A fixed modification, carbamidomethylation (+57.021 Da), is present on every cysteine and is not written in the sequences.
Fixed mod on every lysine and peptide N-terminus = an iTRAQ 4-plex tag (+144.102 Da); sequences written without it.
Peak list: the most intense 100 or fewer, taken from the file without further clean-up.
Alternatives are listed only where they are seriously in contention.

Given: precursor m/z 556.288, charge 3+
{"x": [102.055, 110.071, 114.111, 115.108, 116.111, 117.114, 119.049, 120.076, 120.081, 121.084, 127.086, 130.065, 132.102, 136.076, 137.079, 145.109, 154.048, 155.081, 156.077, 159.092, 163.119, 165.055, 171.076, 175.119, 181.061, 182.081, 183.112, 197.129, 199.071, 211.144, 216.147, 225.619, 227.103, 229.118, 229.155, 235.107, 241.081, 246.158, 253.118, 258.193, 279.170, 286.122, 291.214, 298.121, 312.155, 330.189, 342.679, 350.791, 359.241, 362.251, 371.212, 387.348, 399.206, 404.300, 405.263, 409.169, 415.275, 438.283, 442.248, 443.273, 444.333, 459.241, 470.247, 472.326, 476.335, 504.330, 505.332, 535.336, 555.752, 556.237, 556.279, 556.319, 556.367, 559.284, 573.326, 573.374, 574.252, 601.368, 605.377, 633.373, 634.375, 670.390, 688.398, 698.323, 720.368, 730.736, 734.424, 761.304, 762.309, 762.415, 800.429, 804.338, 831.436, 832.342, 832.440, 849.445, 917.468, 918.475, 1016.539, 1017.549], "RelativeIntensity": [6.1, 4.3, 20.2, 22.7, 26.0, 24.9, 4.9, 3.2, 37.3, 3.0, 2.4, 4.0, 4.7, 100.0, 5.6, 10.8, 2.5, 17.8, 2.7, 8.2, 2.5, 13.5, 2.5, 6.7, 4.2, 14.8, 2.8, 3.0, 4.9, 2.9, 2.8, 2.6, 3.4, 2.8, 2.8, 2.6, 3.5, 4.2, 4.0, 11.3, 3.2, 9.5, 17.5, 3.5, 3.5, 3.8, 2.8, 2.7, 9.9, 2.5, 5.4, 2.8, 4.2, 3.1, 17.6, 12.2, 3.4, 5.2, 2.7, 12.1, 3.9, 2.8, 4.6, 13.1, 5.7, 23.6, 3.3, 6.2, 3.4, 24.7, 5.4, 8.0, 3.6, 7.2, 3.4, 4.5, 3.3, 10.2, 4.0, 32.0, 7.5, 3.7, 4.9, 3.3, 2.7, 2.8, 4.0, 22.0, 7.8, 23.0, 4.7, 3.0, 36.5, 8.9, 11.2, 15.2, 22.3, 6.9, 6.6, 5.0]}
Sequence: TILESNDVPGMLAY [0.99]
PTMs: only the fixed ones
Chemical formula: C71[13C]3H119N16[15N]O24S
Calculated mass: 1665.8406 Da
Bonds covered: 9 of 13
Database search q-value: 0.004
Protein's organism: Mus musculus
Stretches of unproven order: N6-D7, P9-L12
Annotation:
136.08	immonium Y
116.11	tag reporter
117.11	tag reporter
115.11	tag reporter
917.47	b7
114.11	tag reporter
182.08	y1
472.33	b3
145.11	intact tag
601.37	b4
359.24	b2
286.12	internal PGM
918.48	b7 iso1
1016.54	b8
102.06	immonium E
137.08	immonium Y iso1
1017.55	b8 iso1
688.40	b5
573.37	a4
399.21	internal PGML
246.16	b1
253.12	y2
444.33	a3
670.39	b5-18
312.16	internal DVP
235.11	y2-18

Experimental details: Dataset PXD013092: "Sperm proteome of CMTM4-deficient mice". Sample from Mus musculus. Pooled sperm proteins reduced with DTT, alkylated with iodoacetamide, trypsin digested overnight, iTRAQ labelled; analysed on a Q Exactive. Experimental condition: material: sperm; itraq mix: Cmtm4 knockout and wild type. Proteolysis: trypsin. Mass spectrometer used: Q Exactive.